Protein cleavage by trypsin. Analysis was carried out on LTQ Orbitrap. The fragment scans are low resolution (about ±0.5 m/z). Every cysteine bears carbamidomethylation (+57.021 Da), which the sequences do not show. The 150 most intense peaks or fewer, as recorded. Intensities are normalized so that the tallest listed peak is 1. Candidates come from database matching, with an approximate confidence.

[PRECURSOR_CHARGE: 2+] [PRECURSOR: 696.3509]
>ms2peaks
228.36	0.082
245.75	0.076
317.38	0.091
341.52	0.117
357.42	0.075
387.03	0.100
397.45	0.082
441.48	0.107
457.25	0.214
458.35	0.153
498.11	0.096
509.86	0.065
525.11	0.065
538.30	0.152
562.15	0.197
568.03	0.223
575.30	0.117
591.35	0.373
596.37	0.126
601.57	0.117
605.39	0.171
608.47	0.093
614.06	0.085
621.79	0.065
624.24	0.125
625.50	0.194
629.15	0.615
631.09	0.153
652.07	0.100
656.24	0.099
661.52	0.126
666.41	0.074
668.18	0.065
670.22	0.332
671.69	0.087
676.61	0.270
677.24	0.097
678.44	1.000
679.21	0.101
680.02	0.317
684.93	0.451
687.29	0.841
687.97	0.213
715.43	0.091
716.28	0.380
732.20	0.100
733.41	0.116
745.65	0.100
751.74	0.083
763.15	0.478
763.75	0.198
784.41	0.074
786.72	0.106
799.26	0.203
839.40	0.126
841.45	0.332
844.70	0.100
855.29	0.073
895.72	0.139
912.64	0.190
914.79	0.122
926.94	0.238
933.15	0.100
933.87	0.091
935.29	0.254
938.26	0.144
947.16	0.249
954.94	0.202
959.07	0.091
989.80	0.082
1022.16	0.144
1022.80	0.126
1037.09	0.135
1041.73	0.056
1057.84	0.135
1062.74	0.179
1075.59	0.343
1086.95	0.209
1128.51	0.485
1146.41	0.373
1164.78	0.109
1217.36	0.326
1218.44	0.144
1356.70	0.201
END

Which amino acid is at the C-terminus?
Arginine, written R.

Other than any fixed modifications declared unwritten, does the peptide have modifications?
No modification to report.

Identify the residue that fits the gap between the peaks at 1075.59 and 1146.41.
Here the gap is 70.82, a match for alanine (A) with its residue mass of 71.04.

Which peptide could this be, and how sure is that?
DLSSLISACGAAAR
Estimated probability: 99%

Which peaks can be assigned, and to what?
  498.11 b5-H2O+
  629.15 b6+
  687.29 parent-H2O++
  716.28 b7+
  763.15 y8+
  947.16 b9+
  1075.59 b11+
  1128.51 b12-H2O+
  1146.41 b12+
  1217.36 b13+
  1218.44 b13+ 13C

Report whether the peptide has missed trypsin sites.
Count: 0.

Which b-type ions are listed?
b6, b7, b9, b11, b12 and b13.